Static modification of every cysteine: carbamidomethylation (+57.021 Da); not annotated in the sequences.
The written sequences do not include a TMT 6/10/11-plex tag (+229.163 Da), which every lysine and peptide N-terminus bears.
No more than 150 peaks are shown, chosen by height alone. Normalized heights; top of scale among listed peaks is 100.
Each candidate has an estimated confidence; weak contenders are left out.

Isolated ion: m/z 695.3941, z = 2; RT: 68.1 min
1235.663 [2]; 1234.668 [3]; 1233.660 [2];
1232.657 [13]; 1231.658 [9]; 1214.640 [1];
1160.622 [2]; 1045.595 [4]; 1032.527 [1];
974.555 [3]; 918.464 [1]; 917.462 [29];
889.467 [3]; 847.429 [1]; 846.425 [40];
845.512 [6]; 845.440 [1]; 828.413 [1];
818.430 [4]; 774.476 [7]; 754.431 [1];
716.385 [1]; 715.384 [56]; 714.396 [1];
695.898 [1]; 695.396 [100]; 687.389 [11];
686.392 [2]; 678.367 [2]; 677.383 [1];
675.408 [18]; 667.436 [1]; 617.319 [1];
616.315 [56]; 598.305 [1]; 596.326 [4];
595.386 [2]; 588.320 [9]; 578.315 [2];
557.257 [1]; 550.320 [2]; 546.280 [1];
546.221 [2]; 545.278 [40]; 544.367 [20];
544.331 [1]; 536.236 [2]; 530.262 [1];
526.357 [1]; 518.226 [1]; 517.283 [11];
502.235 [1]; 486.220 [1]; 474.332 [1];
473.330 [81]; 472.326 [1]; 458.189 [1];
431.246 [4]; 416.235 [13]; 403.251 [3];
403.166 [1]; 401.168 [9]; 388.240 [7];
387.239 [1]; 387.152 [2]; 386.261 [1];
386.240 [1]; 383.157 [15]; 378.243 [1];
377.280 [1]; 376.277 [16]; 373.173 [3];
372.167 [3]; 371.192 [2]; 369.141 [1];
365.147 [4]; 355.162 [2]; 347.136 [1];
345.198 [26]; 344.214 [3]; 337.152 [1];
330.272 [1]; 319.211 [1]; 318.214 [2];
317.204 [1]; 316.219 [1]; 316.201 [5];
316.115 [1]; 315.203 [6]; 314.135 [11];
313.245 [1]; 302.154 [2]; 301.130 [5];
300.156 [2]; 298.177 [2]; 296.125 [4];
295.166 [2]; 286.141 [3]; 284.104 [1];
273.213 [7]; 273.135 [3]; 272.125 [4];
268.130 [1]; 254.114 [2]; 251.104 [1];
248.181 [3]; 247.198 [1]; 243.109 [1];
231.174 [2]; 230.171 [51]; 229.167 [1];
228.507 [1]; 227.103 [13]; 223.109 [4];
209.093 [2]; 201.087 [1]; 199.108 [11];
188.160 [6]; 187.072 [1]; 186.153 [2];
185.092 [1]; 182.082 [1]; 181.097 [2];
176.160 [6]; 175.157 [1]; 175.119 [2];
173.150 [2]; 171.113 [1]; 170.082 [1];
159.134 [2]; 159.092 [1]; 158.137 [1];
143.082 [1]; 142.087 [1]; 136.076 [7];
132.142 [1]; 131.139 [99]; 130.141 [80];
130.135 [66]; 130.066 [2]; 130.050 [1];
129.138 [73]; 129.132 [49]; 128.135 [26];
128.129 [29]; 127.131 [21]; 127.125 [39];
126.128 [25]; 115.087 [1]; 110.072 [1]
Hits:
1) DAEAVMAPK (confidence 99%)
Calculated mass: 1388.7739 Da
Matched intensity: 82%
Bonds covered: 8 of 8
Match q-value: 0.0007
From protein: Protein MRH1 (MRH1, Q12117)
Protein positions: 276-284
Protein's organism: Saccharomyces cerevisiae
Termini: one end was not made by the enzyme
Fragment ions: y1 = 376.28, y2 = 473.33, y3 = 544.37, y4 = 675.41, y5 = 774.48, y6 = 845.51, y7 = 974.56, y8 = 1045.60, b1 = 345.20, b2 = 416.24, b3 = 545.28, b4 = 616.32, b5 = 715.38, b6 = 846.43, b7 = 917.46, y3-H2O = 526.36, b4-H2O = 598.31, b6-H2O = 828.41, a2 = 388.24, a3 = 517.28, a4 = 588.32, a5 = 687.39, a6 = 818.43, a7 = 889.47, parent-H2O++ = 686.39, parent++ = 695.40, internal AV = 171.11, internal AE = 201.09, internal AEA-H2O = 254.11, internal AEA = 272.13, internal EAV = 300.16, internal AVM = 302.15, internal AEAV = 371.19, tag ion = 230.17, reporter ion = 126.13, reporter ion = 127.13, reporter ion = 127.13, reporter ion = 128.13, reporter ion = 128.14, reporter ion = 129.13, reporter ion = 129.14, reporter ion = 130.14, reporter ion = 130.14, reporter ion = 131.14, reporter ion iso1 = 132.14, tag ion iso1 = 231.17, y1 iso1 = 377.28, y2 iso1 = 474.33, b3 iso1 = 546.28, b4 iso1 = 617.32, parent++ iso1 = 695.90, b5 iso1 = 716.39, b6 iso1 = 847.43, b7 iso1 = 918.46

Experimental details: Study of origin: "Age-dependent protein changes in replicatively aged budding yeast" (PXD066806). This sample is of Saccharomyces cerevisiae origin. The study asks which nuclear proteins change in abundance in the earliest stages of replicative aging in budding yeast. Nuclei from young daughter cells (about 0-2 generations) and moderately aged mother cells (about 6-7 generations) from mini-chemostat aging devices were compared by TMT proteomics, with 5 biological replicates per group multiplexed together. Sample details: strain: BY4743 (diploid); material: isolated nuclei. The digest was prepared with trypsin. Which instrument? Q Exactive.